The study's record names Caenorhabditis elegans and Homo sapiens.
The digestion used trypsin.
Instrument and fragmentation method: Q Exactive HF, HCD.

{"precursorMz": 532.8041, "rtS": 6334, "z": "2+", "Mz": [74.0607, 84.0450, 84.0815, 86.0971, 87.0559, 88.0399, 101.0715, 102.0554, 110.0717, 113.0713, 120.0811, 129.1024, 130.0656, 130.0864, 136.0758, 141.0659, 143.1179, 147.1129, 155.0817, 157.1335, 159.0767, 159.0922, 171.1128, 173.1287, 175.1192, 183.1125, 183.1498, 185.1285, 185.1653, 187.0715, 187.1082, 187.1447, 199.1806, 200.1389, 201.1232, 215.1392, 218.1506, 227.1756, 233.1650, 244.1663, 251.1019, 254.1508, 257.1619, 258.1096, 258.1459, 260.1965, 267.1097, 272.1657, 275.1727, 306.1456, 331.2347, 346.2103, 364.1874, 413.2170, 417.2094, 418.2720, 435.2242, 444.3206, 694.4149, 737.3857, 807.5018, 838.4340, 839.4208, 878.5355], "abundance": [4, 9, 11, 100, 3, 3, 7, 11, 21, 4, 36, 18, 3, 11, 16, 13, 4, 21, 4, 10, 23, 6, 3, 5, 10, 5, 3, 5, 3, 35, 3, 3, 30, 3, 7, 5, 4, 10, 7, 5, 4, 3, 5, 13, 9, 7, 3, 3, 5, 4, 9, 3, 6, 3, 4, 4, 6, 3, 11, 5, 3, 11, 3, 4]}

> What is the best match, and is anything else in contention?
GEALSYLALK (prob. 0.99)

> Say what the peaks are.
* 147.1129 = y1
* 260.1965 = y2
* 331.2347 = y3
* 444.3206 = y4
* 694.4149 = y6
* 807.5018 = y7
* 878.5355 = y8
* 187.0715 = b2
* 258.1096 = b3
* 129.1024 = y1-H2O
* 130.0864 = y1-NH3
* 159.0767 = a2
* 157.1335 = int. AL-CO
* 173.1287 = int. LS-CO
* 183.1125 = int. LS-H2O
* 185.1285 = int. AL
* 201.1232 = int. LS
* 251.1019 = int. SY
* 364.1874 = int. LSY
* 435.2242 = int. ALSY
* 84.0450 = immonium E-H2O
* 84.0815 = immonium K-NH3
* 86.0971 = immonium L/I
* 102.0554 = immonium E
* 136.0758 = immonium Y

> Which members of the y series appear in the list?
y1, y2, y3, y4, y6, y7 and y8.

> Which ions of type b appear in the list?
b2 and b3.